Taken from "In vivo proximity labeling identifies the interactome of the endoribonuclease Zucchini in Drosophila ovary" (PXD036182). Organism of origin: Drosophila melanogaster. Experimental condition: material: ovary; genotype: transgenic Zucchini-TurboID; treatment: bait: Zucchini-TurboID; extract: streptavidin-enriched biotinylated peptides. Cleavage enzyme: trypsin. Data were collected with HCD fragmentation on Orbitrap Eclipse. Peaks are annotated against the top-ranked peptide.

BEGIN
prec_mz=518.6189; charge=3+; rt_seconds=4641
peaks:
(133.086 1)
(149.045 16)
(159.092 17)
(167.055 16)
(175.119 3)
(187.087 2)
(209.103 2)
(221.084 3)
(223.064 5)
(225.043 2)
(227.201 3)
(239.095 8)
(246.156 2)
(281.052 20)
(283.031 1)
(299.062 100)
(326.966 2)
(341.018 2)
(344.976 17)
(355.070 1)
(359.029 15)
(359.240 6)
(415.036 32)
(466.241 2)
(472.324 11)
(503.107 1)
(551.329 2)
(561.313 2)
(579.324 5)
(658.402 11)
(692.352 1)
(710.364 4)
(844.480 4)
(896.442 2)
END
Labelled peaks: 159.092 (immonium W) | 175.119 (y1) | 209.103 (b2) | 246.156 (y2) | 359.240 (y3) | 466.241 (b5) | 472.324 (y4) | 551.329 (a6) | 561.313 (b6-H2O) | 579.324 (b6) | 658.402 (y5) | 692.352 (b7-H2O) | 710.364 (b7) | 844.480 (y6) | 896.442 (b8)
First choice: AHSIGLMWWLLAR (99%)
Formula: C74H112N20O15S | Calculated mass: 1552.8337 Da | Backbone bonds with an ion: 9 of 12 | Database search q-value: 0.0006 | Measured neutral mass: 1552.835 Da | Specificity: one end was not made by the enzyme